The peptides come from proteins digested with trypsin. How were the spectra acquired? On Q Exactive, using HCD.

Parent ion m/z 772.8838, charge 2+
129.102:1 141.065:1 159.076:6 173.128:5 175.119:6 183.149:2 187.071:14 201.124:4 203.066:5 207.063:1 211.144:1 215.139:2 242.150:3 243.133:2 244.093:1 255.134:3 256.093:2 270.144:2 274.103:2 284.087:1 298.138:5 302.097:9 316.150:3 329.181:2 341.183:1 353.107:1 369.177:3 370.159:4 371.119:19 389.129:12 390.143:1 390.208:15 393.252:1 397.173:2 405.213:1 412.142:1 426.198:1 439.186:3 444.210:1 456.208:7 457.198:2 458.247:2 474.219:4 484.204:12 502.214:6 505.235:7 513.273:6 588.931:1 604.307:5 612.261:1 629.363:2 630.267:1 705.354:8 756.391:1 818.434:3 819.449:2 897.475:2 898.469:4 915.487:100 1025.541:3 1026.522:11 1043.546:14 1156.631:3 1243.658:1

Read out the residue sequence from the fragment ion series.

The precursor at m/z 772.8838 with charge 2+ has a neutral mass of 1543.753 Da.

With water plus a proton (19.018) as the starting point, the y ladder from the C-terminus reads:
y1 175.119: +156.101 = R
y3 390.208: +215.089 = possibly N + T, or Q + S (order not shown)
y4 505.235: +115.027 = D
y5 604.307: +99.072 = V
y6 705.354: +101.047 = T
y7 818.434: +113.080 = L/I
y8 915.487: +97.053 = P
y9 1043.546: +128.059 = Q
y10 1156.631: +113.085 = L/I
y11 1243.658: +87.027 = S
Last y -> MH+ (whole peptide): 301.10 = possibly D + W (order not shown)

With a proton (1.007) as the starting point, the b ladder from the N-terminus reads:
b ion 187.071: +186.064 = possibly W, or A + D, or E + G (order not shown)
b ion 302.097: +115.026 = D
b ion 389.129: +87.032 = S
b ion 502.214: +113.085 = L/I
b ion 630.267: +128.053 = Q

What the steps support is [186.064]DSLQPLTVD[215.089]R; they leave the rest open. Leu and Ile weigh the same, so both are written L.

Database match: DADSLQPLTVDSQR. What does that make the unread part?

DA weighs 186.064, for the gap of 186.064.
SQ weighs 215.091, for the gap of 215.089.
Its calculated mass is 1543.748 Da, and the precursor gives 1543.753.

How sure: 0.99
Matched peaks: [(915.49, "y8"), (371.12, "b4-H2O"), (390.21, "y3"), (1043.55, "y9"), (187.07, "b2"), (389.13, "b4"), (484.20, "b5-H2O"), (1026.52, "y9-NH3"), (302.10, "b3"), (705.35, "y6"), (505.24, "y4"), (159.08, "a2"), (513.27, "y9-H2O 2+"), (175.12, "y1"), (502.21, "b5"), (298.14, "internal DSL-H2O"), (604.31, "y5"), (173.13, "internal SL-CO"), (203.07, "internal DS"), (474.22, "a5"), (201.12, "internal SL"), (898.47, "y8-NH3"), (818.43, "y7"), (1025.54, "y9-H2O"), (1156.63, "y10"), (316.15, "internal DSL"), (242.15, "internal LQ"), (183.15, "internal PL-CO"), (329.18, "internal SLQ"), (215.14, "internal LT"), (897.48, "y8-H2O"), (458.25, "y8 2+"), (274.10, "a3"), (1243.66, "y11"), (211.14, "internal PL"), (630.27, "b6"), (612.26, "b6-H2O"), (444.21, "internal DSLQ"), (284.09, "b3-H2O")]